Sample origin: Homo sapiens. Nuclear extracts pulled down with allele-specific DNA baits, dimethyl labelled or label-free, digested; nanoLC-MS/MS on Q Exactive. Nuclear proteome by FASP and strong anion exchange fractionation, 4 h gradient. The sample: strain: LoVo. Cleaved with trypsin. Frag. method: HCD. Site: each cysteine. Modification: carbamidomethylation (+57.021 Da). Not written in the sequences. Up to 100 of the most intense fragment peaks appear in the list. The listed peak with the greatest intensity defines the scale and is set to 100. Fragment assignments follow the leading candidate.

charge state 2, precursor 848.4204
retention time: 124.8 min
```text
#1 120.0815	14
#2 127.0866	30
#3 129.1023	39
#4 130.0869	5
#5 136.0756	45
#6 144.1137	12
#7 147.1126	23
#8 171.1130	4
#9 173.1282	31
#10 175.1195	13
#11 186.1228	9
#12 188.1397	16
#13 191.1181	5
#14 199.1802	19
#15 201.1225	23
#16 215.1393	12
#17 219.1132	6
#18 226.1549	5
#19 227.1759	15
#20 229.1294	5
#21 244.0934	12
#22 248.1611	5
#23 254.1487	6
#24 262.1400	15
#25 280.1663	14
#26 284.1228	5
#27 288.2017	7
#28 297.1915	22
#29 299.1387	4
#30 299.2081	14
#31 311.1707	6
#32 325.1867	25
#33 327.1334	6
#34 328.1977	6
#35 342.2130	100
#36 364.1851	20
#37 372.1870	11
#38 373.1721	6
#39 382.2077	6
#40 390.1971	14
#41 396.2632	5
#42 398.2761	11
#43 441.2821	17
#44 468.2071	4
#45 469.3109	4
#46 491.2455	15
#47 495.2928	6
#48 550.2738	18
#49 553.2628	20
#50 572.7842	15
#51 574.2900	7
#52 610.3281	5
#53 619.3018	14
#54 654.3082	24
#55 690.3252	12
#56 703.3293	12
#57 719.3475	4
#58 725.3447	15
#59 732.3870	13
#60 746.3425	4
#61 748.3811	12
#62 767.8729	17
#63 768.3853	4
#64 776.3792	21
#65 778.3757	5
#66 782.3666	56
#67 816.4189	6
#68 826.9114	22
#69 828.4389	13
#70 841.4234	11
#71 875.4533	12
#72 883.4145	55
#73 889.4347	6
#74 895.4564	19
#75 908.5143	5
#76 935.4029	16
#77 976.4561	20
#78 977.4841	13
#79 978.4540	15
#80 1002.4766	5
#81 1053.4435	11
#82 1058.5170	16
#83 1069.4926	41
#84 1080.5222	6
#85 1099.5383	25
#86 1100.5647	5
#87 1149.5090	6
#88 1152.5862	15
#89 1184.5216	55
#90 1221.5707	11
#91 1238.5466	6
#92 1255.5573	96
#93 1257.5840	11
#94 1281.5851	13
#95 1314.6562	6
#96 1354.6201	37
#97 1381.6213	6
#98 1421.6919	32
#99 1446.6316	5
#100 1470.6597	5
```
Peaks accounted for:
y1	147.1126
y2	262.1400
y3	390.1971
y4	553.2628
y5	654.3082
y6	725.3447
y7	782.3666
y8	883.4145
y9	1069.4926
y10	1184.5216
y11	1255.5573
y12	1354.6201
b3	342.2130
b4	441.2821
y1-NH3	130.0869
y3-H2O	372.1870
y3-NH3	373.1721
b3-NH3	325.1867
b5-NH3	495.2928
a1	129.1023
a2	186.1228
int(VA)	171.1130
int(QD)	244.0934
int(KVA)	299.2081
imm Y	136.0756
Peptide: (carb)-LGKVADWTGATYQDK
Estimated probability: 0.90
Competing matches: LGK(carb)VADWTGATYQDK, probability 0.10
Localization is not certain.
Modified residues: carbamylation on the N-terminus | Error: -0.1 ppm | Bonds covered: 12 of 14 | Protein's organism: Homo sapiens | Order not shown by the fragments: L1-K3